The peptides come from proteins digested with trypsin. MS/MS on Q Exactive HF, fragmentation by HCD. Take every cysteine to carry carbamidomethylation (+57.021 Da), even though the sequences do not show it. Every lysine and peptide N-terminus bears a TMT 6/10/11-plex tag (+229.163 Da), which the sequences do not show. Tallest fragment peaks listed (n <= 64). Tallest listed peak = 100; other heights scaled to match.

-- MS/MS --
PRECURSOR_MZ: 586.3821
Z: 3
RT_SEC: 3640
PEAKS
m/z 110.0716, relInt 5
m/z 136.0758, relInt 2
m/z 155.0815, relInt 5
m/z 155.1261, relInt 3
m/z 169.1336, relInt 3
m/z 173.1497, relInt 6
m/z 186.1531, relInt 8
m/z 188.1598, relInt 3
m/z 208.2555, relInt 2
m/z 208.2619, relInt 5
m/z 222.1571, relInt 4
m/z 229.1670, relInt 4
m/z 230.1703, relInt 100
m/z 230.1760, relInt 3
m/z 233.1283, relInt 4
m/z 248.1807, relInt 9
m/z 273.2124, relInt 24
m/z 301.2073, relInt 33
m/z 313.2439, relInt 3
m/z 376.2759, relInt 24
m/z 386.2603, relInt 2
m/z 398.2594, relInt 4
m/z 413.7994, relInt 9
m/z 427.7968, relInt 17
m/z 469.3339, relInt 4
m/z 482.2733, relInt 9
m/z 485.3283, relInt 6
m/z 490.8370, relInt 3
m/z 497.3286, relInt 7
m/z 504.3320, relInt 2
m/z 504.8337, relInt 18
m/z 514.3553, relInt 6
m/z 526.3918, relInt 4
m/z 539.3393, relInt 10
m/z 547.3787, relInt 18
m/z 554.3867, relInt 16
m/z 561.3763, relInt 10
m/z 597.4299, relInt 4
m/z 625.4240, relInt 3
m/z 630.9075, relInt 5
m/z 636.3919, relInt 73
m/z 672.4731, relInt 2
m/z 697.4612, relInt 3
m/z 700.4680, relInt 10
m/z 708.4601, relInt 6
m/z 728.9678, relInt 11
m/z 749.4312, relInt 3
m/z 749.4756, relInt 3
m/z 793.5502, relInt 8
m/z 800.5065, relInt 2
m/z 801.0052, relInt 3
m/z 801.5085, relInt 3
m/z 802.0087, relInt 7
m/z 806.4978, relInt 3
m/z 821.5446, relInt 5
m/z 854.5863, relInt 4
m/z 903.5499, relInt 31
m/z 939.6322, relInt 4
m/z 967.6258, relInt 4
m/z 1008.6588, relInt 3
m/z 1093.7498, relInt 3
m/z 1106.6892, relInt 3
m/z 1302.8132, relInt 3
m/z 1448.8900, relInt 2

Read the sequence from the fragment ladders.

The precursor ion at m/z 586.3821 carries charge 3+, so its neutral mass is 1756.124 Da.

y ions, from the C-terminus, starting at water plus a proton (19.018):
y1 376.2759: +357.2581 = K(+229.16)
y2 539.3393: +163.0634 = Y
y3 636.3919: +97.0526 = P
y4 749.4756: +113.0837 = L/I
y5 806.4978: +57.0222 = G
y6 903.5499: +97.0521 = P
From the final y ion to the full peptide (MH+): 853.58 = an open gap

The b-ion series, read from the N-terminus, with a start of 1.007 (one proton):
b1 301.2073: +300.2000 = A with the terminal +229.16
b2 398.2594: +97.0521 = P
b3 497.3286: +99.0692 = V
b4 854.5863: +357.2577 = K(+229.16)
b6 1008.6588: +154.0725 = possibly G + P

Matched peptide: APVKPGIPYK. Calculated mass: 1756.122 Da. Caveat: nothing in these steps tells L from I.

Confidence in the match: 99%
Ion assignments:
ion	m/z
intact tag	230.17
y3	636.39
b1	301.21
y6	903.55
a1	273.21
y1	376.28
b6^2+	504.83
b4^2+	427.80
internal-PVK	554.39
y9^2+	728.97
y2	539.34
b7^2+	561.38
b3	497.33
internal-PVKPG	708.46
y7^2+	630.91
internal-PVKPGI	821.54
internal-PG	155.08
a3	469.33
b2	398.26
b4	854.59
y4	749.48
y5	806.50
internal-KPGI	625.42
b6	1008.66
immonium Y	136.08